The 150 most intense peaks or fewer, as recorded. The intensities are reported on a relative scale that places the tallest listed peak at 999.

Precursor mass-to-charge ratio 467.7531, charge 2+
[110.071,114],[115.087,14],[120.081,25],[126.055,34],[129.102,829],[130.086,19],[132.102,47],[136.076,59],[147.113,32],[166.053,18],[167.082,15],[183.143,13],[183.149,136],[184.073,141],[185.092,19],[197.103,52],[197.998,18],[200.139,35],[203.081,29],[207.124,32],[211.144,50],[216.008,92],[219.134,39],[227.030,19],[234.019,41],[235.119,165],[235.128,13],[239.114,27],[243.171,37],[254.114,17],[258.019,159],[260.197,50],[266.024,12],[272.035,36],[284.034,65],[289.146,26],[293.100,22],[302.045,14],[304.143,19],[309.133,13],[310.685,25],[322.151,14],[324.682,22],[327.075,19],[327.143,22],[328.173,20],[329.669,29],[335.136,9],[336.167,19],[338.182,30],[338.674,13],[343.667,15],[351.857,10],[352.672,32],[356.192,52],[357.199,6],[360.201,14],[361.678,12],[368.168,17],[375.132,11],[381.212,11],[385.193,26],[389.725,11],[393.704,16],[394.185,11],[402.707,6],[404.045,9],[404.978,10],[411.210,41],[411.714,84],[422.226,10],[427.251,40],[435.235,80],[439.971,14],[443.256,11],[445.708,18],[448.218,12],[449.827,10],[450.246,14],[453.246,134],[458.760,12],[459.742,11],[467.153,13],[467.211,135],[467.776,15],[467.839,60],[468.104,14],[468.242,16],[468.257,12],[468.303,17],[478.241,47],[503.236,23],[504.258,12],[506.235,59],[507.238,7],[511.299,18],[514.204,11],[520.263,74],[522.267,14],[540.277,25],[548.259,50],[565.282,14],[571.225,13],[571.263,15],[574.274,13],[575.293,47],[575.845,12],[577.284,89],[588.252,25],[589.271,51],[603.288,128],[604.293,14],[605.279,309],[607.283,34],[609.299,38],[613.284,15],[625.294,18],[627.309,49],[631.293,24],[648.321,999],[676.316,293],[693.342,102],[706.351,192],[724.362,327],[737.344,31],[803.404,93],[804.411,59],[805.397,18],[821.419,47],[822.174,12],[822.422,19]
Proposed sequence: LPPSSPHTV (confidence 99%)
Modifications: none; Backbone bonds with an ion: 7 of 8; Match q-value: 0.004; Protein match: Mucin-5B (MUC5B, Q9HC84); Precursor neutral mass: 933.492 Da
Ions assigned: 219.134: y2, 356.192: y3, 453.246: y4, 540.277: y5, 627.309: y6, 724.362: y7, 821.419: y8, 411.210: y8++, 211.144: b2, 338.182: y3-H2O, 435.235: y4-H2O, 522.267: y5-H2O, 609.299: y6-H2O, 706.351: y7-H2O, 803.404: y8-H2O, 183.149: a2, 322.151: internal SPH, 336.167: internal PHT, 506.235: internal PSSPH, 603.288: internal PPSSPH, 607.283: internal PSSPHT, 110.071: Imm-H, 357.199: y3 iso1, 507.238: internal PSSPH iso1, 604.293: internal PPSSPH iso1, 804.411: y8-H2O iso1, 822.422: y8 iso1

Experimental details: Source species: Homo sapiens. Sample conditions: material: lung tumor tissue; clinical group: non-small cell lung carcinoma; extract: MHC class I immunoprecipitation (W6/32), eluted peptides. These are peptides measured without any protease digest. Spectrometer: orbitrap.